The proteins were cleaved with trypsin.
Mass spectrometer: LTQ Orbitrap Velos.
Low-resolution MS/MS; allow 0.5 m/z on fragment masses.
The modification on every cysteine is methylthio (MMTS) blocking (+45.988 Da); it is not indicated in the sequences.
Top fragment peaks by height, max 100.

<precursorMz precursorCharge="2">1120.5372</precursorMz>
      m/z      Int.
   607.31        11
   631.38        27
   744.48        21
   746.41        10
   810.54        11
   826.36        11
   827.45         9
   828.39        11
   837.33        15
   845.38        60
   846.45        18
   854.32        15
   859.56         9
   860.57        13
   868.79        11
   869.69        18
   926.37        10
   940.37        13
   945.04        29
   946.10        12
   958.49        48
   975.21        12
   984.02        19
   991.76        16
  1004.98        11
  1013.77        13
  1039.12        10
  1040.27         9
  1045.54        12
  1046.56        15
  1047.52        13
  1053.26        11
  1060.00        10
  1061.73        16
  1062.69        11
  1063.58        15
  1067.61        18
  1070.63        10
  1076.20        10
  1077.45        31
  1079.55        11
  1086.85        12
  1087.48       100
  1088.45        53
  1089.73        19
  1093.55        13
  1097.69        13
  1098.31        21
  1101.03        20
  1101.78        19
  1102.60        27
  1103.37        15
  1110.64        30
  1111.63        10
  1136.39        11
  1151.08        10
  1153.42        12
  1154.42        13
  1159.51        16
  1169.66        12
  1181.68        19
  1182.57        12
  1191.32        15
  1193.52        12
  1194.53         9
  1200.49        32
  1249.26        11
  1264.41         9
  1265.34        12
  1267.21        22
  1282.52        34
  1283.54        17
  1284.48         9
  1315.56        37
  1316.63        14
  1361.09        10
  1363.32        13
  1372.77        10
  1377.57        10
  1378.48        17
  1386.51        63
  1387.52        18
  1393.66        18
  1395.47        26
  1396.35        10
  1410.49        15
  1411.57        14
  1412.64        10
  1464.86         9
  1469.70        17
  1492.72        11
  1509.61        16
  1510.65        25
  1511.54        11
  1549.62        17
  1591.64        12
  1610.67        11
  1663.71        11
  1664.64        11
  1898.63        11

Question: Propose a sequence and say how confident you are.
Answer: NVESM[Oxidation]NYADIELTINALGEK (firm)

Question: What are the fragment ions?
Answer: y(10) 1087.48; y(13) 1386.51; y(8) 845.38; y(10) iso1 1088.45; y(9) 958.49; y(12) 1315.56; b(11) 1282.52; y(11) 1200.49; y(6) 631.38; b(12) 1395.47; y(7) 744.48; y(8) iso1 846.45; y(13) iso1 1387.52; y(14) 1549.62; b(11) iso1 1283.54; b(12)-NH3 1378.48; y(19)^2 1063.58; b(7)-NH3 837.33; b(7) 854.32; y(12) iso1 1316.63; b(14)-H2O 1591.64; b(10) 1153.42; b(11)-NH3 1265.34; y(8)-NH3 828.39; y(15) iso1 1664.64; y(15) 1663.71; b(10)-NH3 1136.39; b(12) iso1 1396.35; b(12)-H2O 1377.57; b(11)-H2O 1264.41

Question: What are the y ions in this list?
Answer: y6, y7, y8, y9, y10, y11, y12, y13, y14, y15 and y19.

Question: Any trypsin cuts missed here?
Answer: There are none.

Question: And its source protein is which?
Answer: Dihydrolipoyllysine-residue succinyltransferase component of 2-oxoglutarate dehydrogenase complex, mitochondrial (BEMITA_LOCUS12529, A0A9P0AL54), residues 357 to 376.

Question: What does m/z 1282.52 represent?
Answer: The signal at m/z 1282.52 is annotated b(11): the first 11 residues (NVESMNYADIE), charge 1+.